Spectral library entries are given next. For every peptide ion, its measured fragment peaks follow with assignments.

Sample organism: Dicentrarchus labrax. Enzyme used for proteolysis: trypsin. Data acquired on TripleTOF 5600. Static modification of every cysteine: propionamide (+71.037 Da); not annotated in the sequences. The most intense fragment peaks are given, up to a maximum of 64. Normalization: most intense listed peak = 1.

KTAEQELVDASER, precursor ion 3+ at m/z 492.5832
	[1028.635 0.02]
	[984.831 0.03]
	[918.438 0.02] "y8"
	[899.488 0.10] "b8"
	[899.478 0.04]
	[801.408 0.03]
	[800.416 0.54] "b7"
	[789.409 0.08] "y7"
	[782.423 0.04]
	[772.406 0.06]
	[771.394 0.04] "y7-H2O"
	[766.385 0.03]
	[754.382 0.03]
	[688.317 0.03]
	[687.327 0.56] "b6"
	[676.321 0.43] "y6"
	[669.324 0.03] "b6-H2O"
	[658.307 0.04] "y6-H2O"
	[577.254 1.00] "y5"
	[572.291 0.03]
	[559.243 0.04] "y5-H2O"
	[558.297 0.08] "b5"
	[507.761 0.07] "b9^2"
	[462.232 0.18] "y4"
	[430.231 0.05] "b4"
	[412.228 0.03]
	[400.716 0.09] "b7^2"
	[391.192 0.14] "y3"
	[386.702 0.03] "y7-NH3^2"
	[378.203 0.03]
	[344.169 0.08] "b6^2"
	[289.131 0.04] "y5^2"
	[279.648 0.03] "b5^2"
	[258.107 0.02] "internal-EQ"
	[239.142 0.02]
	[230.149 0.02] "b2"
	[213.119 0.02]
	[187.109 0.02]
	[175.120 0.05] "y1"
	[129.096 0.02]
P(correct): 0.99